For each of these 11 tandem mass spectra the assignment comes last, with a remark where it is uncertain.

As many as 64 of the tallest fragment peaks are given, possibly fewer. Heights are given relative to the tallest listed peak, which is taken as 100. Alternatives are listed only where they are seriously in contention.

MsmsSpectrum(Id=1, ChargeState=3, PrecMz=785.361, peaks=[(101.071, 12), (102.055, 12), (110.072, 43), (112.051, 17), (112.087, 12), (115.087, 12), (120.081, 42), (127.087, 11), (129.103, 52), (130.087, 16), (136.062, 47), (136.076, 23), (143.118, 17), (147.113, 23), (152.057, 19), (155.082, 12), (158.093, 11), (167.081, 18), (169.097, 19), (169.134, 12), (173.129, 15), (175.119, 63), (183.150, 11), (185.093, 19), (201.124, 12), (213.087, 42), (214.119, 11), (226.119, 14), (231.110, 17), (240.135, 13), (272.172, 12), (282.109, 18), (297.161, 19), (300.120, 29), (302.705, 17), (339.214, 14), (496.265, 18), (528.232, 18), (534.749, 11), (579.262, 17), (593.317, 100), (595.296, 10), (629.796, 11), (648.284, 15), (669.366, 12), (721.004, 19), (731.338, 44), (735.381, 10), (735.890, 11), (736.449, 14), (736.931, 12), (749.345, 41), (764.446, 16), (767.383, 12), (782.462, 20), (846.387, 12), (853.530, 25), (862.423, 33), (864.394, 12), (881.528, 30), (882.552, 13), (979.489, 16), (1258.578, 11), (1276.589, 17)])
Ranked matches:
1. RLS(+79.97)AASTIVPDS(+79.97)LDSSPPSHR as its M+1 isotope (55%)
2. RLS(+79.97)AASTIVPDSLDSS(+79.97)PPSHR as its M+1 isotope (25%)
3. RLS(+79.97)AASTIVPDSLDS(+79.97)SPPSHR as its M+1 isotope (5%)
Positional isomers that this scan does not fully resolve.
Species: Neurospora crassa
Interpreted peaks, taking the likeliest candidate: {"110.072": "Imm-H", "112.087": "Imm-R-NH3", "127.087": "b(2)-NH3++", "158.093": "y(1)-NH3", "175.119": "y(1)", "297.161": "y(5)++", "339.214": "b(3)-H3PO4", "496.265": "y(4)", "579.262": "b(5)", "593.317": "y(5)", "648.284": "b(6)-H2O", "669.366": "b(7)-H3PO4", "749.345": "b(7)-H2O", "767.383": "y(7)", "782.462": "b(8)-H3PO4", "862.423": "b(8)-H2O", "864.394": "y(8)-H2O", "881.528": "b(9)-H3PO4", "979.489": "b(9)", "1276.589": "y(12)-H3PO4"}

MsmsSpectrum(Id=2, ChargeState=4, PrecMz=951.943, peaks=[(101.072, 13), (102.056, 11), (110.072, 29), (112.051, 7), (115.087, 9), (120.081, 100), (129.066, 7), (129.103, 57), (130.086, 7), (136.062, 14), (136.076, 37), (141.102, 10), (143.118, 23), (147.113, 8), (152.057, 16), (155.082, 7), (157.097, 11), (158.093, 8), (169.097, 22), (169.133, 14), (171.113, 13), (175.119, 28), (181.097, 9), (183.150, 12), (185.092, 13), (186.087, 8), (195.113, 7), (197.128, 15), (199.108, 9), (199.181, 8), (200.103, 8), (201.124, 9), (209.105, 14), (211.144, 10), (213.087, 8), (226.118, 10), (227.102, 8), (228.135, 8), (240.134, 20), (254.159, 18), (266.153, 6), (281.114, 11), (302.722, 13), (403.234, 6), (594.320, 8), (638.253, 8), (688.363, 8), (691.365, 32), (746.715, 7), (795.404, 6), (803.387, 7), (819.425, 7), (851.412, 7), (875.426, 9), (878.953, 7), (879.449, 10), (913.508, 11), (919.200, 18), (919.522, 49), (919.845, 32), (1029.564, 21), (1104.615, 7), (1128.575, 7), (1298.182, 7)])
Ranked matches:
1. FGFGGISFPTY(+79.97)M(+15.99)EPPAAQQQTSPTHPIQPPGHQR as its M+2 isotope (20%)
2. FGFGGISFPTYM(+15.99)EPPAAQQQTS(+79.97)PTHPIQPPGHQR as its M+2 isotope (15%)
3. FGFGGIS(+79.97)FPTYM(+15.99)EPPAAQQQTSPTHPIQPPGHQR as its M+2 isotope (10%)
4. other (55%)
Positional isomers that this scan does not fully resolve.
Interpreted peaks, taking the likeliest candidate: {"101.072": "Imm-Q", "102.056": "Imm-E", "110.072": "Imm-H", "120.081": "Imm-F", "136.076": "Imm-Y", "158.093": "y(1)-NH3", "175.119": "y(1)", "228.135": "GGI internal", "240.134": "PAA internal", "266.153": "PPA internal", "691.365": "y(6)", "819.425": "y(7)", "1029.564": "y(9)", "1128.575": "y(21)-NH3++"}

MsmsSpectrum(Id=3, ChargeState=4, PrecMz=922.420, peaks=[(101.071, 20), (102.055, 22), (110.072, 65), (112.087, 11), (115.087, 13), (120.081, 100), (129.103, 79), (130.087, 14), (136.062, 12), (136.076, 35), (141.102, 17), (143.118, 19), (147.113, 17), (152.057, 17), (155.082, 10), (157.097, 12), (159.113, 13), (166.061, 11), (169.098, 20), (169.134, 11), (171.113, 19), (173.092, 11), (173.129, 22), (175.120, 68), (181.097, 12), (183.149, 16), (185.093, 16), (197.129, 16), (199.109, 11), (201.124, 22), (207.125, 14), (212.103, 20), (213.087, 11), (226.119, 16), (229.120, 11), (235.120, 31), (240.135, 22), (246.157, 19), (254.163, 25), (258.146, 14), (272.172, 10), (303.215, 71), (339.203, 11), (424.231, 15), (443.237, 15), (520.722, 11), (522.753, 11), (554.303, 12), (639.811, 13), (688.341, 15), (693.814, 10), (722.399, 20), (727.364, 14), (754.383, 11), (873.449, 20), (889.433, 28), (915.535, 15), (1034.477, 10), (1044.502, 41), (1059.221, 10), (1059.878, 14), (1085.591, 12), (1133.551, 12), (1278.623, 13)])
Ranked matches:
1. RQSAY(+79.97)QPFSASTGSHALHDTESIVSDDSPTSAVR as its M+2 isotope (40%)
2. other (60%)
Interpreted peaks: {"101.071": "Imm-Q", "102.055": "Imm-E", "110.072": "Imm-H", "112.087": "Imm-R-NH3", "120.081": "Imm-F", "136.076": "Imm-Y", "175.120": "y(1)", "258.146": "y(5)-H2O++", "443.237": "b(4)", "520.722": "b(8)-H2O++", "1034.477": "y(10)", "1133.551": "y(11)"}

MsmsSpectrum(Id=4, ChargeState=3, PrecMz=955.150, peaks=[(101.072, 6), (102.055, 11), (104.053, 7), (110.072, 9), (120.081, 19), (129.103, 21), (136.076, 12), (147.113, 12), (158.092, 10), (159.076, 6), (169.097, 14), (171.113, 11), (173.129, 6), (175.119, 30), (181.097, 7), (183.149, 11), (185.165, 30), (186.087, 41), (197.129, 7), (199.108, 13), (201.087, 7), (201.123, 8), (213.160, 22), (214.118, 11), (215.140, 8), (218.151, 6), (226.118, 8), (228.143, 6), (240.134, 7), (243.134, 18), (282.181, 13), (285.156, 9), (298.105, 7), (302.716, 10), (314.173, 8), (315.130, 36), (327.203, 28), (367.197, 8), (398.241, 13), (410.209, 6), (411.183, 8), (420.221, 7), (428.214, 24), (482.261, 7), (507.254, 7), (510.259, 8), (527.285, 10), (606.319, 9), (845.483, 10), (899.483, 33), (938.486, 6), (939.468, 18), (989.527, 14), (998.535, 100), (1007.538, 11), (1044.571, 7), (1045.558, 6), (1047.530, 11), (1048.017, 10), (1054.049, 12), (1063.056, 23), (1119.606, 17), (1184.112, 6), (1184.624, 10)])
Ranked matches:
1. LVNAELEPTPALVAAAASGTRGS(+79.97)VSSSAR as its M+1 isotope (35%)
2. LVNAELEPTPALVAAAAS(+79.97)GTRGSVSSSAR as its M+1 isotope (30%)
3. LVNAELEPTPALVAAAASGT(+79.97)RGSVSSSAR as its M+1 isotope (20%)
4. other (15%)
Positional isomers that this scan does not fully resolve.
Species: Neurospora crassa
Interpreted peaks, taking the likeliest candidate: {"102.055": "Imm-E", "158.092": "y(1)-NH3", "159.076": "AS internal", "169.097": "PA internal", "171.113": "VA internal", "175.119": "y(1)", "181.097": "PT-H2O internal", "185.165": "a(2)", "186.087": "NA internal", "199.108": "PT internal", "201.087": "AE internal", "213.160": "b(2)", "214.118": "VN internal", "215.140": "EL-CO internal", "243.134": "EL internal", "282.181": "PAL internal", "285.156": "VNA internal", "314.173": "AEL internal", "315.130": "NAE internal", "327.203": "b(3)", "367.197": "PTPA internal", "398.241": "b(4)", "420.221": "y(4)", "428.214": "NAEL internal", "507.254": "y(5)", "510.259": "b(5)-NH3", "527.285": "b(5)", "606.319": "y(6)", "899.483": "y(20)-H3PO4++", "939.468": "y(20)-H2O++", "998.535": "y(22)-H3PO4++", "1045.558": "b(22)++", "1047.530": "y(22)++", "1063.056": "y(23)-H3PO4++", "1119.606": "y(24)-H3PO4++", "1184.112": "y(25)-H3PO4++", "1184.624": "y(25)-H3PO4++ 13C"}

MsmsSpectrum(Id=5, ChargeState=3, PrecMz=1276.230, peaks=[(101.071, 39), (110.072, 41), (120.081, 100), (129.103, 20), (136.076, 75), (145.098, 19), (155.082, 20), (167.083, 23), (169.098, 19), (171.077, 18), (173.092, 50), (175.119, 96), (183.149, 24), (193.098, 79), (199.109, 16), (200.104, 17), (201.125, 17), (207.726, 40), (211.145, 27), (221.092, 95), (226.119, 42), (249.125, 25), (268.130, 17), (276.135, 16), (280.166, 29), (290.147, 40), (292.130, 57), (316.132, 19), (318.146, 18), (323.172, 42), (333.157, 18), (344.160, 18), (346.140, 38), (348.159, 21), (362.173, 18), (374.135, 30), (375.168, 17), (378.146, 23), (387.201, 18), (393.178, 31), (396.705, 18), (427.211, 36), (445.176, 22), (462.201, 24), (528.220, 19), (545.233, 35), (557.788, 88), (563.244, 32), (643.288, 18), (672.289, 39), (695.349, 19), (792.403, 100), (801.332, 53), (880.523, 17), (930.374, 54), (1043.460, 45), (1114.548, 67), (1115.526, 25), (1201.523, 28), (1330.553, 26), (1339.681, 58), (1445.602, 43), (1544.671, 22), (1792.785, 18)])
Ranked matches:
1. GYATSTPLS(+79.97)PSVQANFQGFTFVDESALEENMHDR as its M+1 isotope (60%)
2. GYATSTPLSPS(+79.97)VQANFQGFTFVDESALEENMHDR as its M+1 isotope (15%)
3. GYATST(+79.97)PLSPSVQANFQGFTFVDESALEENMHDR as its M+1 isotope (10%)
4. other (15%)
Positional isomers that this scan does not fully resolve.
Species: Neurospora crassa
Interpreted peaks, taking the likeliest candidate: {"101.071": "Imm-Q", "110.072": "Imm-H", "120.081": "Imm-F", "136.076": "Imm-Y", "145.098": "AT-CO internal", "155.082": "AT-H2O internal", "173.092": "AT internal", "175.119": "y(1)", "183.149": "PL-CO internal", "193.098": "a(2)", "199.109": "TP internal", "200.104": "QA internal", "211.145": "PL internal", "221.092": "b(2)", "249.125": "FT internal", "276.135": "FQ internal", "290.147": "y(2)", "292.130": "b(3)", "333.157": "ANF internal", "362.173": "FVD internal", "375.168": "b(4)-H2O", "378.146": "PLS(+79.97) internal", "393.178": "b(4)", "427.211": "y(3)", "462.201": "b(5)-H2O", "563.244": "b(6)-H2O", "672.289": "y(5)", "801.332": "y(6)", "930.374": "y(7)", "1043.460": "y(8)", "1201.523": "y(10)", "1445.602": "y(12)", "1544.671": "y(13)", "1792.785": "y(15)"}

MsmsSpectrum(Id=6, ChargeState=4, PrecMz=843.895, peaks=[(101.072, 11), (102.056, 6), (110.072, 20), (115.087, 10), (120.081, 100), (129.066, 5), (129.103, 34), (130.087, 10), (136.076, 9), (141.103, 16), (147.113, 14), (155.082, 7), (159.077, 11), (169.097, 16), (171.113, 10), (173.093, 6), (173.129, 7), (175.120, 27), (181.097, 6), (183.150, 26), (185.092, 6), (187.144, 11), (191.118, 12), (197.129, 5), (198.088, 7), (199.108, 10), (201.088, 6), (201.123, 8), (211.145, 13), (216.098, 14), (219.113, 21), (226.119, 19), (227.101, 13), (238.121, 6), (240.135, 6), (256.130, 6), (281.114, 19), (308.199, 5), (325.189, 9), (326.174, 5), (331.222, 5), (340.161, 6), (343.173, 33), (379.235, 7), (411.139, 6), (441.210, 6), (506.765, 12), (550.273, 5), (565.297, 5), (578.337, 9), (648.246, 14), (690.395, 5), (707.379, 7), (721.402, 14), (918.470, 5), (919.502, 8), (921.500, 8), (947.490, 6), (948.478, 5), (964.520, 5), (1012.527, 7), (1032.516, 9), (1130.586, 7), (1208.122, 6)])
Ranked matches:
1. SRS(+79.97)PASPAGTGTGTPASSATDEQGGVGHLFSYLK as its M+1 isotope (30%)
2. S(+79.97)RSPASPAGTGTGTPASSATDEQGGVGHLFSYLK as its M+1 isotope (25%)
3. other (45%)
Positional isomers that this scan does not fully resolve.
Interpreted peaks, taking the likeliest candidate: {"101.072": "Imm-Q", "102.056": "Imm-E", "110.072": "Imm-H", "120.081": "Imm-F", "129.103": "y(1)-H2O", "130.087": "y(1)-NH3", "136.076": "Imm-Y", "147.113": "y(1)", "198.088": "GTG-H2O internal", "216.098": "GTG internal", "226.119": "PAG internal", "238.121": "PAS-H2O internal", "256.130": "PAS internal", "281.114": "b(5)-H2O++", "411.139": "b(3)", "648.246": "b(6)-H2O", "947.490": "y(8)-NH3", "948.478": "y(18)++", "964.520": "y(8)", "1032.516": "y(20)++"}

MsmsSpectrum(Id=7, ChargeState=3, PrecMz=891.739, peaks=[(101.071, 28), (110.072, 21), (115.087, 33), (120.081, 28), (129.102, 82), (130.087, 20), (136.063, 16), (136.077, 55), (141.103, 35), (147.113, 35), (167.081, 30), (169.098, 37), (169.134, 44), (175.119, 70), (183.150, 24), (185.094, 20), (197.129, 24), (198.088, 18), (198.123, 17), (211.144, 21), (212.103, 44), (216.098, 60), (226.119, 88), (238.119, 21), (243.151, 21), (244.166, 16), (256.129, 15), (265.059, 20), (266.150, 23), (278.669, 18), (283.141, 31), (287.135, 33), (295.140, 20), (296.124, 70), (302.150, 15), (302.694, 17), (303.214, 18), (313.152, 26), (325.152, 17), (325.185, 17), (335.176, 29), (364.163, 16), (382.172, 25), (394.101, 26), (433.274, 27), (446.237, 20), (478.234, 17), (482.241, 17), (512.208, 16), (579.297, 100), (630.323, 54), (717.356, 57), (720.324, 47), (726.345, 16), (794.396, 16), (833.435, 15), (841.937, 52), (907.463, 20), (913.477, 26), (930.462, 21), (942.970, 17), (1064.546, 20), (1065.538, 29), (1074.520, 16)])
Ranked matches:
1. QSSSS(+79.97)APVPQSSPSQTQTNLPFGMK as its M+2 isotope (30%)
2. QSSSSAPVPQSS(+79.97)PSQTQTNLPFGMK as its M+2 isotope (10%)
3. QSSS(+79.97)SAPVPQSSPSQTQTNLPFGMK as its M+2 isotope (10%)
4. QSS(+79.97)SSAPVPQSSPSQTQTNLPFGMK as its M+2 isotope (10%)
5. other (40%)
Positional isomers that this scan does not fully resolve.
Interpreted peaks, taking the likeliest candidate: {"101.071": "a(1)", "120.081": "Imm-F", "129.102": "y(1)-H2O", "130.087": "y(1)-NH3", "147.113": "y(1)", "198.088": "b(2)-H2O", "216.098": "b(2)", "335.176": "y(3)", "482.241": "y(4)", "579.297": "y(5)", "726.345": "b(8)-H3PO4", "907.463": "y(8)"}

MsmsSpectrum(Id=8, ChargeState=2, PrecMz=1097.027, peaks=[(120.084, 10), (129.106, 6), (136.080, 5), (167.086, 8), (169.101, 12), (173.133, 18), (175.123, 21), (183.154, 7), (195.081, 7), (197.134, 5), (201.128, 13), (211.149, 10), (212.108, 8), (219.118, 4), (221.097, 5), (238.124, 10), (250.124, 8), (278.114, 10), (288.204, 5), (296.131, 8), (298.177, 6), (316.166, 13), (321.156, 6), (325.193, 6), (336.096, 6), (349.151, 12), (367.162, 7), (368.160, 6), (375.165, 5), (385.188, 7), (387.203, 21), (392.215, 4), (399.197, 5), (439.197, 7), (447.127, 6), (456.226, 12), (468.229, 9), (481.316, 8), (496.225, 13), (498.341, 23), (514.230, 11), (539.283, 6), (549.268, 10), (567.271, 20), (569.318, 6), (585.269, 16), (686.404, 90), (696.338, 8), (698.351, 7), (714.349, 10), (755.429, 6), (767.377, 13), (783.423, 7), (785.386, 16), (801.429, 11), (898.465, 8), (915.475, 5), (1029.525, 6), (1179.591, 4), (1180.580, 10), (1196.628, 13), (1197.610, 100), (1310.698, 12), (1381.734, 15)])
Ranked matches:
1. S(+79.97)IESPAFAIPANNN(+0.98)GMPLIR (90%)
Species: Neurospora crassa
Interpreted peaks: {"288.204": "y(2)", "316.166": "PAF internal", "387.203": "PAFA internal", "481.316": "y(4)-NH3", "498.341": "y(4)", "686.404": "y(6)", "714.349": "b(7)-H3PO4", "785.386": "b(8)-H3PO4", "801.429": "y(7)", "898.465": "b(9)-H3PO4", "915.475": "y(8)", "1029.525": "y(9)", "1197.610": "y(11)", "1310.698": "y(12)", "1381.734": "y(13)"}

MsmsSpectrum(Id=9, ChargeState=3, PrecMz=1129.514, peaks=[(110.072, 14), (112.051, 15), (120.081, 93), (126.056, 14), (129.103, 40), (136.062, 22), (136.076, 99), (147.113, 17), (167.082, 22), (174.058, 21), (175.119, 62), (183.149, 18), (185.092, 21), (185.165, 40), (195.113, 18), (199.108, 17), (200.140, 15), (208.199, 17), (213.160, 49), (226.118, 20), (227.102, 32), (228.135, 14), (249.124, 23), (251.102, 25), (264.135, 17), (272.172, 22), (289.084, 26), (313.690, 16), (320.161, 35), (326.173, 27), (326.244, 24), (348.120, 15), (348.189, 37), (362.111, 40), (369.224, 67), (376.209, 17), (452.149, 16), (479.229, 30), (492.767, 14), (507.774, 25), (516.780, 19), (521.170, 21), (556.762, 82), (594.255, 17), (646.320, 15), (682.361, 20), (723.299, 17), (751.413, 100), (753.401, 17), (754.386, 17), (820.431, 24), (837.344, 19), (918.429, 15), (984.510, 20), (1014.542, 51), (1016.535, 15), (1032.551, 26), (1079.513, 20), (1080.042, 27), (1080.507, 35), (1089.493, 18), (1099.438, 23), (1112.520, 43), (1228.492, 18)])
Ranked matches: unidentified

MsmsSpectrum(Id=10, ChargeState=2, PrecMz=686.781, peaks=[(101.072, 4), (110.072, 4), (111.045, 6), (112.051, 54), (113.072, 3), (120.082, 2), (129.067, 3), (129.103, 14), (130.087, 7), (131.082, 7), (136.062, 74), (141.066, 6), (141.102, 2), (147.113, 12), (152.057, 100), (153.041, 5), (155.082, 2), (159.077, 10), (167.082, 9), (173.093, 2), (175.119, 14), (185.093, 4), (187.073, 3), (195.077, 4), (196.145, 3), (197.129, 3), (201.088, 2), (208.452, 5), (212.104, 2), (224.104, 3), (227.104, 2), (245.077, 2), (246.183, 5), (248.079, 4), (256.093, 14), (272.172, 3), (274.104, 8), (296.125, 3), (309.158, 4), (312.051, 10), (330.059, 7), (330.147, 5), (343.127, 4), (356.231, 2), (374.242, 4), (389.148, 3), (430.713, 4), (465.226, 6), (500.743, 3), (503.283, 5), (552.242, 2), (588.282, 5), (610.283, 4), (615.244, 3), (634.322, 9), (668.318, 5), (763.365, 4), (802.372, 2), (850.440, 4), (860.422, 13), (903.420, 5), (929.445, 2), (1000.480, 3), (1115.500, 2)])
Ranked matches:
1. ASDAS(+79.97)PEMEQVK as its M+1 isotope (99%)
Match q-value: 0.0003
Species: Neurospora crassa
Interpreted peaks: {"101.072": "Imm-Q", "129.103": "y(1)-H2O", "130.087": "y(1)-NH3", "131.082": "a(2)", "141.066": "b(2)-H2O", "147.113": "y(1)", "159.077": "b(2)", "246.183": "y(2)", "256.093": "b(3)-H2O", "274.104": "b(3)", "356.231": "y(3)-H2O", "374.242": "y(3)", "389.148": "MEQ internal", "430.713": "y(7)++", "465.226": "y(8)-H3PO4++", "500.743": "y(9)-H3PO4++", "503.283": "y(4)", "615.244": "PEMEQ internal", "634.322": "y(5)", "763.365": "y(6)", "860.422": "y(7)", "929.445": "y(8)-H3PO4", "1000.480": "y(9)-H3PO4", "1115.500": "y(10)-H3PO4"}

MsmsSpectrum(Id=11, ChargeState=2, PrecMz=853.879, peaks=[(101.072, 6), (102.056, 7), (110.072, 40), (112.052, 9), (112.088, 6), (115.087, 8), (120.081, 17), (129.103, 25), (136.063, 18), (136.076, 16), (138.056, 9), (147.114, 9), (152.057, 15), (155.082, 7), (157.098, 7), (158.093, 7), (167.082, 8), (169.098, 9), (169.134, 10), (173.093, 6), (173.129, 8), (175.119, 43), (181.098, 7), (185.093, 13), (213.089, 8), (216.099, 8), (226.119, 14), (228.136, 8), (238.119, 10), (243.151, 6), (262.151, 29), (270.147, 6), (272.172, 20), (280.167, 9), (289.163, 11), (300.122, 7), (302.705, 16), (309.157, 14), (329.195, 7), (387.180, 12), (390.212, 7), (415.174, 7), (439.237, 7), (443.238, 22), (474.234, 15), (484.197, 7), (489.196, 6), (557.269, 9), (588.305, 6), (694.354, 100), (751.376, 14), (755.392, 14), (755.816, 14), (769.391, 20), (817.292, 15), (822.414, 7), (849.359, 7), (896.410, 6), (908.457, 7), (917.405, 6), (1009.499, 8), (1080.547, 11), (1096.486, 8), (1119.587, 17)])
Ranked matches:
1. DSTGGAPSIAPPT(+79.97)PDSR as its M+1 isotope (75%)
2. other (25%)
Interpreted peaks: {"112.088": "Imm-R-NH3", "158.093": "y(1)-NH3", "175.119": "y(1)", "262.151": "y(2)", "474.234": "y(4)", "489.196": "b(6)", "557.269": "y(5)-H3PO4", "751.376": "y(7)-H3PO4", "822.414": "y(8)-H3PO4", "849.359": "y(7)", "1119.587": "y(11)-H3PO4"}

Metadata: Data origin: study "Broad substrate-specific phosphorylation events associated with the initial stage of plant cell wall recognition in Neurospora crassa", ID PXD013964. Sample: Neurospora crassa. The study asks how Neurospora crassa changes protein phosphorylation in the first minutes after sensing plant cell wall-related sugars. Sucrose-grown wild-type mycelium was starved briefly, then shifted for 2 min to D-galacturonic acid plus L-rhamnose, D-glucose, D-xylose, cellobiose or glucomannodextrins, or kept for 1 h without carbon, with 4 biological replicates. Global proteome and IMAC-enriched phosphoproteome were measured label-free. The sample was digested using trypsin. Instrument of acquisition: Q Exactive.